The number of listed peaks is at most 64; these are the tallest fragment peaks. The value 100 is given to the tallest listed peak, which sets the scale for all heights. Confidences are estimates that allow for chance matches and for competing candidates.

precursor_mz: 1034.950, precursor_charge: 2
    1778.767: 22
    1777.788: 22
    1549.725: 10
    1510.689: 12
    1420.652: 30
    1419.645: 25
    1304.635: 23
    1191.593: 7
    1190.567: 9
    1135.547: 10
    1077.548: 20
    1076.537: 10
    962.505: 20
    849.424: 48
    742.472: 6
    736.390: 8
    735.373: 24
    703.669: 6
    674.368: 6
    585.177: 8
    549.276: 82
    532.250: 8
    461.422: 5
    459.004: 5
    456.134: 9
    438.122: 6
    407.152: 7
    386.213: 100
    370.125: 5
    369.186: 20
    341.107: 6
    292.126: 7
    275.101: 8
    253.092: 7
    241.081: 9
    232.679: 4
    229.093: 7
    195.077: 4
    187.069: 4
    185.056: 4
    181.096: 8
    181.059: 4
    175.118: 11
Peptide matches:
1. YQDNEDNNNINSVYPNR (confidence 0.99)
Modifications: none; Molecular formula: C85H125N27O34; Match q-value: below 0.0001; From protein: Apextrin C-terminal domain-containing protein (MEDL_28653, A0A8S3S1A2); Protein positions: 106-122; Protein's organism: Mytilus edulis; Residues the ladder does not order: Y1-Q2, N4-E5, S12-V13, P15-N16
Marked peaks:
y1 175.118
int. NN 229.093
b2-NH3 275.101
b2 292.126
y3-NH3 369.186
y3 386.213
b3 407.152
y4-NH3 532.250
y4 549.276
y6 735.373
y7 849.424
y8 962.505
y9 1076.537
y11 1304.635
y12 1419.645
y12 iso1 1420.652
y15 1777.788

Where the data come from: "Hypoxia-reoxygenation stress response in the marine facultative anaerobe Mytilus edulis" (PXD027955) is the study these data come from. Sample organism: Mytilus edulis. Sample conditions: material: digestive gland mitochondria; extract: phosphoprotein enrichment; treatment: normoxic control. Protein cleavage by trypsin. MS/MS acquired on Q Exactive.